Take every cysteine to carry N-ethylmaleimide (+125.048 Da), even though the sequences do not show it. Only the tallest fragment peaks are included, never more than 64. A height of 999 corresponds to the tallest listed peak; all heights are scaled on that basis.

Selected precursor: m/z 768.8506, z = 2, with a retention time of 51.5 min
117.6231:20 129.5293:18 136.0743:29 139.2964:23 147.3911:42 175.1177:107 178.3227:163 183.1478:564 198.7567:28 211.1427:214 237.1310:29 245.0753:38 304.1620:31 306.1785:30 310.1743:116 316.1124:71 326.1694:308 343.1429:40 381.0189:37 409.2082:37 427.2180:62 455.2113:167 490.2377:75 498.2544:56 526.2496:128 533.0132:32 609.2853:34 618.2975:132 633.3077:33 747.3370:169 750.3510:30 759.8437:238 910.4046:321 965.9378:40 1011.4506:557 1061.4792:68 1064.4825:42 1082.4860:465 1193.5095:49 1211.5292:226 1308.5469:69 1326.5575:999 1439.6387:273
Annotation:
- 175.1177: y1 +R
- 304.1620: y2 +E
- 490.2377: y3 +W
- 618.2975: y4 +Q
- 747.3370: y5 +E
- 910.4046: y6 +Y
- 1011.4506: y7 +T
- 1082.4860: y8 +A
- 1211.5292: y9 +E
- 1326.5575: y10 +D
- 1439.6387: y11 +L
- 211.1427: b2 +PL
- 326.1694: b3 +D
- 455.2113: b4 +E
- 526.2496: b5 +A
- 1064.4825: y8-H2O
- 1193.5095: y9-H2O
- 1308.5469: y10-H2O
- 609.2853: b6-H2O
- 183.1478: a2
- 427.2180: a4
- 498.2544: a5
- 759.8437: parent-H2O++
- 245.0753: int DE
- 316.1124: int DEA
- 136.0743: Imm-Y
Assignment: PLDEATYEQWER - very strong, 99%
Chemical formula: C68H97N17O24
Calculated monoisotopic mass: 1535.6892 Da
Matched intensity: 87%
Backbone bonds with an ion: 11 of 11
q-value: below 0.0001
Residues whose order the peaks leave open: none

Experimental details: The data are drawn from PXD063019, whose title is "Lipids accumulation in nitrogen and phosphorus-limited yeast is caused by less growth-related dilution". The study covers Yarrowia lipolytica and Rhodotorula toruloides. Conditions of this sample: strain: IFO0880; material: cells; method: label-free data-dependent acquisition, Orbitrap Fusion Lumos. Digestion protease: trypsin. These are HCD spectra.